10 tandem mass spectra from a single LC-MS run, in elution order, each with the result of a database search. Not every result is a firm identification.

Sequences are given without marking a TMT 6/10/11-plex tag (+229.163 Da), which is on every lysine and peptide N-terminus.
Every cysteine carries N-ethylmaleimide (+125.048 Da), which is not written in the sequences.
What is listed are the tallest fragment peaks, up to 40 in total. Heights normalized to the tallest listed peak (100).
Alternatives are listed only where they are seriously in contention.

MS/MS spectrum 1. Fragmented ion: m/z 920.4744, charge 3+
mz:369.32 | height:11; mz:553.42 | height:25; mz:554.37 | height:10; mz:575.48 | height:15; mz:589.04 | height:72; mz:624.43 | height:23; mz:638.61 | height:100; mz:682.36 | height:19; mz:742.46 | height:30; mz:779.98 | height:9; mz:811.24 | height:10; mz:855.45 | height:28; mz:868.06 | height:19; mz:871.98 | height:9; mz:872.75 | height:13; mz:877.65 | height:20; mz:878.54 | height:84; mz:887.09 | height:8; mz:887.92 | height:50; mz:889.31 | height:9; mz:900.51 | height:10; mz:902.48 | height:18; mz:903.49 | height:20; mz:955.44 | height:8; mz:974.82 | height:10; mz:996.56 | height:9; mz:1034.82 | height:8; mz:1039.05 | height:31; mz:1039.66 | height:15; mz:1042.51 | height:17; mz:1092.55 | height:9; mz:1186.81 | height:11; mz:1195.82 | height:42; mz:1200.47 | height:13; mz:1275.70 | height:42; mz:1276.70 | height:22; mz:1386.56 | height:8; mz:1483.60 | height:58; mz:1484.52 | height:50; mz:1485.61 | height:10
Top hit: RPGGPSPLNAVPGESASGSEPSEPPR isolated at M+1
Reliability: 90%
Mods: only the fixed ones
Calculated monoisotopic mass: 2757.3885 Da
Cleavages seen: 11 of 25
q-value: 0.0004
Peak labels:
mz:369.32 | height:11 | label:y3; mz:553.42 | height:25 | label:b9^2+; mz:554.37 | height:10 | label:?; mz:575.48 | height:15 | label:?; mz:589.04 | height:72 | label:b10^2+; mz:624.43 | height:23 | label:?; mz:638.61 | height:100 | label:b11^2+; mz:682.36 | height:19 | label:y6; mz:742.46 | height:30 | label:y15^2+; mz:779.98 | height:9 | label:b14^2+; mz:811.24 | height:10 | label:?; mz:855.45 | height:28 | label:?; mz:868.06 | height:19 | label:?; mz:871.98 | height:9 | label:?; mz:872.75 | height:13 | label:?; mz:877.65 | height:20 | label:?; mz:878.54 | height:84 | label:b7; mz:887.09 | height:8 | label:?; mz:887.92 | height:50 | label:?; mz:889.31 | height:9 | label:?; mz:900.51 | height:10 | label:?; mz:902.48 | height:18 | label:b17^2+; mz:903.49 | height:20 | label:?; mz:955.44 | height:8 | label:y9; mz:974.82 | height:10 | label:b19^2+; mz:996.56 | height:9 | label:?; mz:1034.82 | height:8 | label:?; mz:1039.05 | height:31 | label:b20^2+; mz:1039.66 | height:15 | label:?; mz:1042.51 | height:17 | label:y10; mz:1092.55 | height:9 | label:?; mz:1186.81 | height:11 | label:b23-18^2+ or y25^2+; mz:1195.82 | height:42 | label:b23^2+; mz:1200.47 | height:13 | label:y12; mz:1275.70 | height:42 | label:b11; mz:1276.70 | height:22 | label:b11 isotope; mz:1386.56 | height:8 | label:y14; mz:1483.60 | height:58 | label:y15; mz:1484.52 | height:50 | label:y15 isotope; mz:1485.61 | height:10 | label:?

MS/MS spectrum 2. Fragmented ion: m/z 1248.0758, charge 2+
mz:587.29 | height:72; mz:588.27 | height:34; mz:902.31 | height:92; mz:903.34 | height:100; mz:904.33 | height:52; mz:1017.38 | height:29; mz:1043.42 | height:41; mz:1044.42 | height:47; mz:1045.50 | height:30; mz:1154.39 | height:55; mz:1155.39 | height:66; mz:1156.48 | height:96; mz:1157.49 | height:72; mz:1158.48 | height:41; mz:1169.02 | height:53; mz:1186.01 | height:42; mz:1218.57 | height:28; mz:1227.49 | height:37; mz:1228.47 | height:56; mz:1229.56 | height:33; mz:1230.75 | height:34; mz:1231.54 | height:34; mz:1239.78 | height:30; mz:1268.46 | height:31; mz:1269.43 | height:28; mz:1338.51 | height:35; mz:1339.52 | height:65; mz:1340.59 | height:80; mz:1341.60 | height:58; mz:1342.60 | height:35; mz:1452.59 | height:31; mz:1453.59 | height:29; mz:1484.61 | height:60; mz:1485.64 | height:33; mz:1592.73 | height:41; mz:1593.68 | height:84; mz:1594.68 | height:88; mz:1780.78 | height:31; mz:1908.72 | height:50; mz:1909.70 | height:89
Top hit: NQDECVIALHDCNGDVNR isolated at M+1
Reliability: 60%
Alternative assignments: NQDECVIALHDCN[Deamidated]GDVNR (prob. 25%); something unlisted (prob. 15%)
Peak labels under the best match:
mz:587.29 | height:72 | label:b3; mz:588.27 | height:34 | label:b3 isotope; mz:902.31 | height:92 | label:y7; mz:903.34 | height:100 | label:?; mz:904.33 | height:52 | label:?; mz:1017.38 | height:29 | label:y8; mz:1043.42 | height:41 | label:b6; mz:1044.42 | height:47 | label:?; mz:1045.50 | height:30 | label:?; mz:1154.39 | height:55 | label:y9; mz:1155.39 | height:66 | label:?; mz:1156.48 | height:96 | label:b7; mz:1157.49 | height:72 | label:b7 isotope; mz:1158.48 | height:41 | label:?; mz:1169.02 | height:53 | label:?; mz:1186.01 | height:42 | label:?; mz:1218.57 | height:28 | label:?; mz:1227.49 | height:37 | label:b8; mz:1228.47 | height:56 | label:?; mz:1229.56 | height:33 | label:?; mz:1230.75 | height:34 | label:?; mz:1231.54 | height:34 | label:?; mz:1239.78 | height:30 | label:?; mz:1268.46 | height:31 | label:?; mz:1269.43 | height:28 | label:?; mz:1338.51 | height:35 | label:y11; mz:1339.52 | height:65 | label:?; mz:1340.59 | height:80 | label:b9; mz:1341.60 | height:58 | label:b9 isotope; mz:1342.60 | height:35 | label:?; mz:1452.59 | height:31 | label:?; mz:1453.59 | height:29 | label:?; mz:1484.61 | height:60 | label:?; mz:1485.64 | height:33 | label:?; mz:1592.73 | height:41 | label:b11; mz:1593.68 | height:84 | label:?; mz:1594.68 | height:88 | label:?; mz:1780.78 | height:31 | label:?; mz:1908.72 | height:50 | label:?; mz:1909.70 | height:89 | label:?

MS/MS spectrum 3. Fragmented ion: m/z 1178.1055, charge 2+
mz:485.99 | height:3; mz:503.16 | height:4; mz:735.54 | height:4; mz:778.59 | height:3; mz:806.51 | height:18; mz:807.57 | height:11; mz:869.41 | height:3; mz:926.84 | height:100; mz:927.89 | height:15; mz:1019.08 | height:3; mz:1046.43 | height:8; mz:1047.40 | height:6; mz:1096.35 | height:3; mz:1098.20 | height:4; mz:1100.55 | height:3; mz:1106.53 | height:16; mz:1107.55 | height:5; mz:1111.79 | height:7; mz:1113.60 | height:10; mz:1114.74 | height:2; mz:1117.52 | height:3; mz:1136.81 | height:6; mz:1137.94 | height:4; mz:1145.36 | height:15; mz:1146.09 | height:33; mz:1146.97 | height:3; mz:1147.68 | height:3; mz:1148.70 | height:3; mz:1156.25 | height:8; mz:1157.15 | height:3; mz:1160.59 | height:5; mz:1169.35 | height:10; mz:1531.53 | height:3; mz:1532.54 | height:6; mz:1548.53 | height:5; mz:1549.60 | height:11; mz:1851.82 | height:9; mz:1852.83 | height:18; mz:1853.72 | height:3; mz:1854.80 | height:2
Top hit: RVHLAPPQTWTGYDPSWN isolated at M+1
Reliability: 75%
Alternative assignments: RVHLAPPQ[Deamidated]TWTGYDPSWN (prob. 10%); something unlisted (prob. 15%)
Peak labels under the best match:
mz:485.99 | height:3 | label:?; mz:503.16 | height:4 | label:y4; mz:735.54 | height:4 | label:b4; mz:778.59 | height:3 | label:?; mz:806.51 | height:18 | label:b5; mz:807.57 | height:11 | label:b5 isotope; mz:869.41 | height:3 | label:?; mz:926.84 | height:100 | label:b14^2+ or y16-18^2+; mz:927.89 | height:15 | label:?; mz:1019.08 | height:3 | label:?; mz:1046.43 | height:8 | label:?; mz:1047.40 | height:6 | label:?; mz:1096.35 | height:3 | label:?; mz:1098.20 | height:4 | label:?; mz:1100.55 | height:3 | label:a8; mz:1106.53 | height:16 | label:?; mz:1107.55 | height:5 | label:?; mz:1111.79 | height:7 | label:?; mz:1113.60 | height:10 | label:?; mz:1114.74 | height:2 | label:?; mz:1117.52 | height:3 | label:?; mz:1136.81 | height:6 | label:?; mz:1137.94 | height:4 | label:?; mz:1145.36 | height:15 | label:?; mz:1146.09 | height:33 | label:?; mz:1146.97 | height:3 | label:?; mz:1147.68 | height:3 | label:?; mz:1148.70 | height:3 | label:?; mz:1156.25 | height:8 | label:?; mz:1157.15 | height:3 | label:?; mz:1160.59 | height:5 | label:?; mz:1169.35 | height:10 | label:precursor-17^2+; mz:1531.53 | height:3 | label:y13-17; mz:1532.54 | height:6 | label:?; mz:1548.53 | height:5 | label:y13; mz:1549.60 | height:11 | label:?; mz:1851.82 | height:9 | label:b14; mz:1852.83 | height:18 | label:y16-17; mz:1853.72 | height:3 | label:y16-17 isotope; mz:1854.80 | height:2 | label:?

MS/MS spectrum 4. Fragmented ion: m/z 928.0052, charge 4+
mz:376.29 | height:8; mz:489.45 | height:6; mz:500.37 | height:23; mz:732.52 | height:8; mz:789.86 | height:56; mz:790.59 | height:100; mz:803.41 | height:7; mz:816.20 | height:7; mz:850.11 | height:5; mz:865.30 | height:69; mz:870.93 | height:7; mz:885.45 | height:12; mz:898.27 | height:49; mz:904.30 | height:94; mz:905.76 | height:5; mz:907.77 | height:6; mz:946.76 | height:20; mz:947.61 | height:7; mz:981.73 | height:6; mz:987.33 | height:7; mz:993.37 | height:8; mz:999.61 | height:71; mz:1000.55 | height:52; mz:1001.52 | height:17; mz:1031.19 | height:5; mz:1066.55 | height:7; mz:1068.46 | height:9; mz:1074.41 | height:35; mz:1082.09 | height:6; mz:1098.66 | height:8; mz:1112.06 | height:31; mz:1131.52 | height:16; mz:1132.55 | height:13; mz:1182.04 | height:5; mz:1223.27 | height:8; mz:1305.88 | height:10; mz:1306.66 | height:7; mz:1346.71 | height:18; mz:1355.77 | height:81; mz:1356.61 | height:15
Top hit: AWEGN[Deamidated]YLASKPDTPQTSGTFVPVANELK
Reliability: 35%
Alternative assignments: AWEGNYLASKPDTPQ[Deamidated]TSGTFVPVANELK (prob. 25%); AWEGNYLASKPDTPQTSGTFVPVANELK isolated at M+1 (prob. 10%); something unlisted (prob. 30%)
Peak labels under the best match:
mz:376.29 | height:8 | label:y1; mz:489.45 | height:6 | label:y2; mz:500.37 | height:23 | label:y7^2+; mz:732.52 | height:8 | label:y4; mz:789.86 | height:56 | label:?; mz:790.59 | height:100 | label:b10^2+; mz:803.41 | height:7 | label:y5; mz:816.20 | height:7 | label:?; mz:850.11 | height:5 | label:?; mz:865.30 | height:69 | label:?; mz:870.93 | height:7 | label:?; mz:885.45 | height:12 | label:y6-17; mz:898.27 | height:49 | label:?; mz:904.30 | height:94 | label:?; mz:905.76 | height:5 | label:?; mz:907.77 | height:6 | label:?; mz:946.76 | height:20 | label:b13^2+; mz:947.61 | height:7 | label:?; mz:981.73 | height:6 | label:y7-18; mz:987.33 | height:7 | label:?; mz:993.37 | height:8 | label:?; mz:999.61 | height:71 | label:y7; mz:1000.55 | height:52 | label:y7 isotope; mz:1001.52 | height:17 | label:?; mz:1031.19 | height:5 | label:?; mz:1066.55 | height:7 | label:?; mz:1068.46 | height:9 | label:?; mz:1074.41 | height:35 | label:?; mz:1082.09 | height:6 | label:?; mz:1098.66 | height:8 | label:y8; mz:1112.06 | height:31 | label:?; mz:1131.52 | height:16 | label:?; mz:1132.55 | height:13 | label:?; mz:1182.04 | height:5 | label:b18^2+; mz:1223.27 | height:8 | label:?; mz:1305.88 | height:10 | label:b20^2+; mz:1306.66 | height:7 | label:?; mz:1346.71 | height:18 | label:y10; mz:1355.77 | height:81 | label:b21^2+; mz:1356.61 | height:15 | label:?

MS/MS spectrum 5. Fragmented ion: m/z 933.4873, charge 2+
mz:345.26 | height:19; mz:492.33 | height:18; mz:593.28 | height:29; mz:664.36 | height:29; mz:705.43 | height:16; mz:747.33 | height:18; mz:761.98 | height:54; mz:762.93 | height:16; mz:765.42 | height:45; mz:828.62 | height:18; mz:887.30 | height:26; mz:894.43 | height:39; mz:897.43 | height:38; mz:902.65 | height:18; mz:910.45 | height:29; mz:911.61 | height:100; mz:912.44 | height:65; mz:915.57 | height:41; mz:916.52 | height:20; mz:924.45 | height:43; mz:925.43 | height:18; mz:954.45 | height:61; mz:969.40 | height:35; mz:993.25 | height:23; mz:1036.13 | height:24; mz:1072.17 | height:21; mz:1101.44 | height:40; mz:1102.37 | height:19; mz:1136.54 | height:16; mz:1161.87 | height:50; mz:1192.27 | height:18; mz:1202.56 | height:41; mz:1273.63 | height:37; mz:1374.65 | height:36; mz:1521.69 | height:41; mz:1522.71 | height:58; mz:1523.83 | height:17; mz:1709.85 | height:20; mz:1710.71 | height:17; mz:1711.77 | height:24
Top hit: DFTATFGPLD[Dehydrated]SLNTR
Reliability: 40%
Alternative assignments: DFTATFGPLDS[Dehydrated]LNTR (prob. 20%); DFTATFGPLDSLNT[Dehydrated]R (prob. 15%); something unlisted (prob. 25%)
Peak labels under the best match:
mz:345.26 | height:19 | label:b1; mz:492.33 | height:18 | label:b2; mz:593.28 | height:29 | label:b3; mz:664.36 | height:29 | label:b4; mz:705.43 | height:16 | label:?; mz:747.33 | height:18 | label:b5-18; mz:761.98 | height:54 | label:?; mz:762.93 | height:16 | label:?; mz:765.42 | height:45 | label:b5; mz:828.62 | height:18 | label:?; mz:887.30 | height:26 | label:?; mz:894.43 | height:39 | label:b6-18; mz:897.43 | height:38 | label:y8; mz:902.65 | height:18 | label:?; mz:910.45 | height:29 | label:?; mz:911.61 | height:100 | label:?; mz:912.44 | height:65 | label:?; mz:915.57 | height:41 | label:?; mz:916.52 | height:20 | label:?; mz:924.45 | height:43 | label:precursor-18^2+; mz:925.43 | height:18 | label:?; mz:954.45 | height:61 | label:y9; mz:969.40 | height:35 | label:b7; mz:993.25 | height:23 | label:?; mz:1036.13 | height:24 | label:?; mz:1072.17 | height:21 | label:?; mz:1101.44 | height:40 | label:y10; mz:1102.37 | height:19 | label:y10 isotope; mz:1136.54 | height:16 | label:?; mz:1161.87 | height:50 | label:?; mz:1192.27 | height:18 | label:?; mz:1202.56 | height:41 | label:y11; mz:1273.63 | height:37 | label:y12; mz:1374.65 | height:36 | label:y13; mz:1521.69 | height:41 | label:y14; mz:1522.71 | height:58 | label:?; mz:1523.83 | height:17 | label:?; mz:1709.85 | height:20 | label:?; mz:1710.71 | height:17 | label:?; mz:1711.77 | height:24 | label:?

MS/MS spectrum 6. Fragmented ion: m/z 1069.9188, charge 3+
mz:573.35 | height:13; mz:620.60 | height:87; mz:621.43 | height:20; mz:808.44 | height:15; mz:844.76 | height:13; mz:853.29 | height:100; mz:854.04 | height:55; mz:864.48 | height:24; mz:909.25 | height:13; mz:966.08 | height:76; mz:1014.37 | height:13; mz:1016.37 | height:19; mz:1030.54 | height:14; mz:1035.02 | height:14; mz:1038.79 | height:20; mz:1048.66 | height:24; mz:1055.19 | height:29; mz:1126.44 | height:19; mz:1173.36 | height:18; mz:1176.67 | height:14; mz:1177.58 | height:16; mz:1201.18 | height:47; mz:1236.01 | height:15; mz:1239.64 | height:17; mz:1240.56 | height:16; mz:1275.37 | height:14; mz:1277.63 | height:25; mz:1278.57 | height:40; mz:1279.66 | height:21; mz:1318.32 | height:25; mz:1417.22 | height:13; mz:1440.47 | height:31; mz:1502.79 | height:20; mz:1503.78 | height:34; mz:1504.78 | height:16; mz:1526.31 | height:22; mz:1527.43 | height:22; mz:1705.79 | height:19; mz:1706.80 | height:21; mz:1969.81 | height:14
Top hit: VMLSFGPSGATPQ[Deamidated]PPGVDLPSPSRPEK
Reliability: 35%
Alternative assignments: something unlisted (prob. 65%)
Peak labels:
mz:573.35 | height:13 | label:b3; mz:620.60 | height:87 | label:y9^2+; mz:621.43 | height:20 | label:?; mz:808.44 | height:15 | label:?; mz:844.76 | height:13 | label:?; mz:853.29 | height:100 | label:y14^2+; mz:854.04 | height:55 | label:?; mz:864.48 | height:24 | label:b6; mz:909.25 | height:13 | label:?; mz:966.08 | height:76 | label:y16^2+; mz:1014.37 | height:13 | label:?; mz:1016.37 | height:19 | label:y17^2+; mz:1030.54 | height:14 | label:b8-18; mz:1035.02 | height:14 | label:?; mz:1038.79 | height:20 | label:?; mz:1048.66 | height:24 | label:b8; mz:1055.19 | height:29 | label:?; mz:1126.44 | height:19 | label:?; mz:1173.36 | height:18 | label:?; mz:1176.67 | height:14 | label:b10; mz:1177.58 | height:16 | label:?; mz:1201.18 | height:47 | label:y22^2+; mz:1236.01 | height:15 | label:?; mz:1239.64 | height:17 | label:y9; mz:1240.56 | height:16 | label:y9 isotope; mz:1275.37 | height:14 | label:?; mz:1277.63 | height:25 | label:b11; mz:1278.57 | height:40 | label:?; mz:1279.66 | height:21 | label:?; mz:1318.32 | height:25 | label:y24^2+; mz:1417.22 | height:13 | label:b26^2+; mz:1440.47 | height:31 | label:y26^2+; mz:1502.79 | height:20 | label:?; mz:1503.78 | height:34 | label:b13; mz:1504.78 | height:16 | label:b13 isotope; mz:1526.31 | height:22 | label:?; mz:1527.43 | height:22 | label:?; mz:1705.79 | height:19 | label:?; mz:1706.80 | height:21 | label:?; mz:1969.81 | height:14 | label:?

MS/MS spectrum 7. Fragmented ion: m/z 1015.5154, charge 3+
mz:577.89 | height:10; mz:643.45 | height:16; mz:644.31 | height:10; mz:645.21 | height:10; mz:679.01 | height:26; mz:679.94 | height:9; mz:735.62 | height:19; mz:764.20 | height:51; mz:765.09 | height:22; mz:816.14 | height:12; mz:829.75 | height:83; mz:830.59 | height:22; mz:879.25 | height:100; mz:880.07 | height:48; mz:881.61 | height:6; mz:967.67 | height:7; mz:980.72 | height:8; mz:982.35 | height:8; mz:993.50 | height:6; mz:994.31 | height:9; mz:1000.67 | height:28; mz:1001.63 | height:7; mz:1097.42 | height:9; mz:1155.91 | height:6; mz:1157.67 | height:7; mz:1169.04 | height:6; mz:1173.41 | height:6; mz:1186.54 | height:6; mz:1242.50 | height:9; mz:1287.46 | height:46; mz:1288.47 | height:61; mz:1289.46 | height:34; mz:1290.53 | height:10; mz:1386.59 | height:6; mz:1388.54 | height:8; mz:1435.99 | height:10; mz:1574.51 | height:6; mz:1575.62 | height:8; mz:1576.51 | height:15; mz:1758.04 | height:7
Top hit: EEIKPVMALGMVPM[Oxidation]CSYQMER isolated at M+3
Reliability: 50%
Alternative assignments: EEIKPVMALGM[Oxidation]VPMCSYQMER isolated at M+3 (prob. 10%); EEIKPVMALGMVP[Oxidation]MCSYQMER isolated at M+3 (prob. 10%); EEIKPVMALGMVPMCSYQM[Oxidation]ER isolated at M+3 (prob. 10%); something unlisted (prob. 20%)
Peak labels under the best match:
mz:577.89 | height:10 | label:b6^2+; mz:643.45 | height:16 | label:b7^2+ or y9^2+; mz:644.31 | height:10 | label:?; mz:645.21 | height:10 | label:?; mz:679.01 | height:26 | label:b8^2+; mz:679.94 | height:9 | label:?; mz:735.62 | height:19 | label:b9^2+; mz:764.20 | height:51 | label:b10^2+; mz:765.09 | height:22 | label:?; mz:816.14 | height:12 | label:?; mz:829.75 | height:83 | label:b11^2+; mz:830.59 | height:22 | label:?; mz:879.25 | height:100 | label:b12^2+ or y14^2+; mz:880.07 | height:48 | label:?; mz:881.61 | height:6 | label:?; mz:967.67 | height:7 | label:?; mz:980.72 | height:8 | label:?; mz:982.35 | height:8 | label:?; mz:993.50 | height:6 | label:?; mz:994.31 | height:9 | label:y16^2+; mz:1000.67 | height:28 | label:?; mz:1001.63 | height:7 | label:?; mz:1097.42 | height:9 | label:?; mz:1155.91 | height:6 | label:?; mz:1157.67 | height:7 | label:?; mz:1169.04 | height:6 | label:?; mz:1173.41 | height:6 | label:?; mz:1186.54 | height:6 | label:?; mz:1242.50 | height:9 | label:?; mz:1287.46 | height:46 | label:?; mz:1288.47 | height:61 | label:?; mz:1289.46 | height:34 | label:?; mz:1290.53 | height:10 | label:?; mz:1386.59 | height:6 | label:?; mz:1388.54 | height:8 | label:?; mz:1435.99 | height:10 | label:?; mz:1574.51 | height:6 | label:?; mz:1575.62 | height:8 | label:?; mz:1576.51 | height:15 | label:?; mz:1758.04 | height:7 | label:?

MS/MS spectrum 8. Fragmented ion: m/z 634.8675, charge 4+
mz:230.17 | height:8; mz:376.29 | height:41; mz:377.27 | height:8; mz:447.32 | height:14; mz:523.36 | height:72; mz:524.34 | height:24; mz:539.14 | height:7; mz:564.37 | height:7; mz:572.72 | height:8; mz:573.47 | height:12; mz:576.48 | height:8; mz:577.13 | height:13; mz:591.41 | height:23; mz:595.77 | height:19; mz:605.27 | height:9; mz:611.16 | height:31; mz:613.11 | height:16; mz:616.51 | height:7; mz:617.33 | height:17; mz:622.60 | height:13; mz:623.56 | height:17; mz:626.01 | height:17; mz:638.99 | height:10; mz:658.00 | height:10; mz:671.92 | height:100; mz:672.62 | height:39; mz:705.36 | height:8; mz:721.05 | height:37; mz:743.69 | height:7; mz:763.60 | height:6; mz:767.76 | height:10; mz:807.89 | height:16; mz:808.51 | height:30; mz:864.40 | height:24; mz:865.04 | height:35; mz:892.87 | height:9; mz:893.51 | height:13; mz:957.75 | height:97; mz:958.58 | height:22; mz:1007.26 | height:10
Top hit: TKDDIIICEIGEVFK isolated at M+1
Reliability: 99%
Mods: only the fixed ones
Calculated monoisotopic mass: 2534.4274 Da
Cleavages seen: 7 of 14
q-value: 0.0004
Peak labels:
mz:230.17 | height:8 | label:?; mz:376.29 | height:41 | label:y1; mz:377.27 | height:8 | label:y1 isotope; mz:447.32 | height:14 | label:?; mz:523.36 | height:72 | label:y2; mz:524.34 | height:24 | label:y2 isotope; mz:539.14 | height:7 | label:?; mz:564.37 | height:7 | label:?; mz:572.72 | height:8 | label:?; mz:573.47 | height:12 | label:?; mz:576.48 | height:8 | label:?; mz:577.13 | height:13 | label:?; mz:591.41 | height:23 | label:?; mz:595.77 | height:19 | label:?; mz:605.27 | height:9 | label:?; mz:611.16 | height:31 | label:?; mz:613.11 | height:16 | label:?; mz:616.51 | height:7 | label:?; mz:617.33 | height:17 | label:?; mz:622.60 | height:13 | label:y3; mz:623.56 | height:17 | label:?; mz:626.01 | height:17 | label:?; mz:638.99 | height:10 | label:?; mz:658.00 | height:10 | label:?; mz:671.92 | height:100 | label:?; mz:672.62 | height:39 | label:?; mz:705.36 | height:8 | label:?; mz:721.05 | height:37 | label:?; mz:743.69 | height:7 | label:b8^2+; mz:763.60 | height:6 | label:?; mz:767.76 | height:10 | label:?; mz:807.89 | height:16 | label:b9^2+; mz:808.51 | height:30 | label:y5; mz:864.40 | height:24 | label:b10^2+; mz:865.04 | height:35 | label:?; mz:892.87 | height:9 | label:b11^2+; mz:893.51 | height:13 | label:?; mz:957.75 | height:97 | label:b12^2+; mz:958.58 | height:22 | label:?; mz:1007.26 | height:10 | label:b13^2+

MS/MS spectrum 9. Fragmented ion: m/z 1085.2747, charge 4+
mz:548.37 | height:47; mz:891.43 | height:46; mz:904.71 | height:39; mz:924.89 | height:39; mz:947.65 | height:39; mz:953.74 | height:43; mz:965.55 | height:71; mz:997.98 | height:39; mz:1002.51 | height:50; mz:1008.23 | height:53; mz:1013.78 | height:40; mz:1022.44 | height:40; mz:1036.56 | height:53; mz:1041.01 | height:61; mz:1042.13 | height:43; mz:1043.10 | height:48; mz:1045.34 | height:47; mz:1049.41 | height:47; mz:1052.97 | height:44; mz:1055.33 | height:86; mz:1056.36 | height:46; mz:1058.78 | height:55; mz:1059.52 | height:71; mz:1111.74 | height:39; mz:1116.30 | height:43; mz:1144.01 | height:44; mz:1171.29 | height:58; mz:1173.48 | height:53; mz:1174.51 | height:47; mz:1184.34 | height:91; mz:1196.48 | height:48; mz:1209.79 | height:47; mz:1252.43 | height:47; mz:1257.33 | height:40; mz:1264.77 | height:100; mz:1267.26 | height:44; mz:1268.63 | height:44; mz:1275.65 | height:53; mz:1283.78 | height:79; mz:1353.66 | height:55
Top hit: QAIDDDCN[Deamidated]QTGQMTAGLLDWPQGTFASQVTLEGDK
Reliability: 15%
Alternative assignments: QAIDDDCNQTGQ[Deamidated]MTAGLLDWPQGTFASQVTLEGDK (prob. 10%); QAIDDDCNQ[Deamidated]TGQMTAGLLDWPQGTFASQVTLEGDK (prob. 10%); QAIDDDCNQTGQMTAGLLDWPQ[Deamidated]GTFASQVTLEGDK (prob. 5%); something unlisted (prob. 60%)
Peak labels under the best match:
mz:548.37 | height:47 | label:y3; mz:891.43 | height:46 | label:y6; mz:904.71 | height:39 | label:?; mz:924.89 | height:39 | label:?; mz:947.65 | height:39 | label:?; mz:953.74 | height:43 | label:?; mz:965.55 | height:71 | label:?; mz:997.98 | height:39 | label:?; mz:1002.51 | height:50 | label:?; mz:1008.23 | height:53 | label:?; mz:1013.78 | height:40 | label:?; mz:1022.44 | height:40 | label:?; mz:1036.56 | height:53 | label:?; mz:1041.01 | height:61 | label:?; mz:1042.13 | height:43 | label:?; mz:1043.10 | height:48 | label:?; mz:1045.34 | height:47 | label:?; mz:1049.41 | height:47 | label:?; mz:1052.97 | height:44 | label:?; mz:1055.33 | height:86 | label:?; mz:1056.36 | height:46 | label:?; mz:1058.78 | height:55 | label:?; mz:1059.52 | height:71 | label:b17^2+; mz:1111.74 | height:39 | label:?; mz:1116.30 | height:43 | label:b18^2+; mz:1144.01 | height:44 | label:?; mz:1171.29 | height:58 | label:?; mz:1173.48 | height:53 | label:b19^2+; mz:1174.51 | height:47 | label:?; mz:1184.34 | height:91 | label:?; mz:1196.48 | height:48 | label:y20^2+; mz:1209.79 | height:47 | label:?; mz:1252.43 | height:47 | label:?; mz:1257.33 | height:40 | label:?; mz:1264.77 | height:100 | label:?; mz:1267.26 | height:44 | label:?; mz:1268.63 | height:44 | label:?; mz:1275.65 | height:53 | label:?; mz:1283.78 | height:79 | label:?; mz:1353.66 | height:55 | label:?

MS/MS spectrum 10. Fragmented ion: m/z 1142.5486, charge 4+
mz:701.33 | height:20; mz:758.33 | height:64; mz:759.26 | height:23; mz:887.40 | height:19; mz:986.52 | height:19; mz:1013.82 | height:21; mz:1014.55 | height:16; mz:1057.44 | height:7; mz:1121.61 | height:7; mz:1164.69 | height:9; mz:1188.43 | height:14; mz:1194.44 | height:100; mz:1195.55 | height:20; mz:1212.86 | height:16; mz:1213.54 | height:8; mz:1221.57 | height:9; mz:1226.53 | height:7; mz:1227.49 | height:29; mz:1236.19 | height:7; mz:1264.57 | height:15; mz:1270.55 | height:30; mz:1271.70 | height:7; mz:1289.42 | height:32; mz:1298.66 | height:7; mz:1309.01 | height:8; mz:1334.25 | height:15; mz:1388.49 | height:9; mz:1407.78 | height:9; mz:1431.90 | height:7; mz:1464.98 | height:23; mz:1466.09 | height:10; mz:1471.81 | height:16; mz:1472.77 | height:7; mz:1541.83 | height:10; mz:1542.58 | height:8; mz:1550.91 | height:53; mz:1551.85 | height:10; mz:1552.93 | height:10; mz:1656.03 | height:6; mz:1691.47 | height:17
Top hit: not identified

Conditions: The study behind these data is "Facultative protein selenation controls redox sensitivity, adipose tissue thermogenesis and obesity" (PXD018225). Sample species: Mus musculus. Digestion of the proteins employed trypsin. For these measurements the instrument was LTQ Orbitrap Velos and fragmentation was done by CID. Fragments were measured at unit resolution, so match them within 0.5 m/z.